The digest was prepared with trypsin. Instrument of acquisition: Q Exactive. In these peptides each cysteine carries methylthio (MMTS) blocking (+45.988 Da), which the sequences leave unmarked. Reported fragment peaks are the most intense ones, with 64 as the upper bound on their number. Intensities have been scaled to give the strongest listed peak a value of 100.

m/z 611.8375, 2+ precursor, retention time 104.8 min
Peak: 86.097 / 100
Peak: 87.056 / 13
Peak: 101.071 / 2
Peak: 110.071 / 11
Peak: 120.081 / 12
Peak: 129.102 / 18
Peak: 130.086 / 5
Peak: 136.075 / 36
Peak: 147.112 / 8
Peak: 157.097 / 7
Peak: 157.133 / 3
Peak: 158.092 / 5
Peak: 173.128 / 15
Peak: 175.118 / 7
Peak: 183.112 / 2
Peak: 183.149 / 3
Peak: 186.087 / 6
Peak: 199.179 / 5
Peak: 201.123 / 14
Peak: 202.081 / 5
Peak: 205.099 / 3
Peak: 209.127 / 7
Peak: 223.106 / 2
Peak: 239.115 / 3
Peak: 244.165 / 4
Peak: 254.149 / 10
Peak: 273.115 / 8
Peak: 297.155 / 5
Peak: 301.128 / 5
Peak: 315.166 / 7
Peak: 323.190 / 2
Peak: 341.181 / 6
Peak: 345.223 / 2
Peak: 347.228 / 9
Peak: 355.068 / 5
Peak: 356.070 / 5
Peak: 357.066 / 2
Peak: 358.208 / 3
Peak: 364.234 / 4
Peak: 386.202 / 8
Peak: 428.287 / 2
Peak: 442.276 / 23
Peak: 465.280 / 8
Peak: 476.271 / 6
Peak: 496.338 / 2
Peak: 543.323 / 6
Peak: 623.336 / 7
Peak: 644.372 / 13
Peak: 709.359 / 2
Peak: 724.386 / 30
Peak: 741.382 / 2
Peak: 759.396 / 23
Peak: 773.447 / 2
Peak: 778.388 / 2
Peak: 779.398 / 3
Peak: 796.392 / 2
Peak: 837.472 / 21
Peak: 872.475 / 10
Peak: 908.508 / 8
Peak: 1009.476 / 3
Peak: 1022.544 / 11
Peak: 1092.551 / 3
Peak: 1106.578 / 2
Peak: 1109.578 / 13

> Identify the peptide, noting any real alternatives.
  ISNAITFESLK - 99%

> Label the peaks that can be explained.
y1 (147.112), y3 (347.228), y4 (476.271), y5 (623.336), y6 (724.386), y7 (837.472), y8 (908.508), y9 (1022.544), y10 (1109.578), b2 (201.123), b3 (315.166), b4 (386.202), y1-H2O (129.102), y1-NH3 (130.086), y10-NH3 (1092.551), b2-H2O (183.112), b3-H2O (297.155), a2 (173.128), a4 (358.208), int. NA-CO (158.092), int. NA (186.087), int. SN (202.081), imm L/I (86.097), imm N (87.056), imm F (120.081)